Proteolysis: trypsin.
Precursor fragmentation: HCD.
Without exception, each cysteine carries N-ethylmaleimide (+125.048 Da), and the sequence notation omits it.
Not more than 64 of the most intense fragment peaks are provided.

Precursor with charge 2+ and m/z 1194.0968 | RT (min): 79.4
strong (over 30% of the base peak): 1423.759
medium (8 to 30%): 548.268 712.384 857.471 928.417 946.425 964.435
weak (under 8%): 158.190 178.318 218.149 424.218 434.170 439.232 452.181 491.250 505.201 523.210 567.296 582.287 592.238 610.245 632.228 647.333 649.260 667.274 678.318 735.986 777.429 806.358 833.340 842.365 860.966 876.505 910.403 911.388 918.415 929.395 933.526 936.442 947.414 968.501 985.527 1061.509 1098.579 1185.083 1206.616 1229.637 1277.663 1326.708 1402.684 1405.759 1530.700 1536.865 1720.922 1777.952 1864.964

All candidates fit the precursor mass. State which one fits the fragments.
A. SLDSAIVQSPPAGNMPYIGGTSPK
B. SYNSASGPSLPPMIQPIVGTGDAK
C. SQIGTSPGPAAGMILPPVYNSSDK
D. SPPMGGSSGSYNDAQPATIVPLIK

B = SYNSASGPSLPPMIQPIVGTGDAK. Match counts for b and y ions: 0 for A, 23 for B, 0 for C and 0 for D.

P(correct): 99%
Assigned peaks:
y2	218.149
b4-H2O	434.170
b4	452.181
y5	491.250
b5-H2O	505.201
b5	523.210
y6	548.268
int PPMIQ	567.296
b6-H2O	592.238
b6	610.245
y7	647.333
b7-H2O	649.260
b7	667.274
y14(2+)	712.384
b9-H2O	833.340
y9	857.471
y17(2+)	860.966
a10	936.442
b10-H2O	946.425
b10-NH3	947.414
b10	964.435
y20(2+)	968.501
y10	985.527
prec-H2O(2+)	1185.083
y12	1229.637
y13	1326.708
b14	1402.684
y14-H2O	1405.759
y14	1423.759
b15	1530.700
y15	1536.865
y17	1720.922
y18	1777.952
y19	1864.964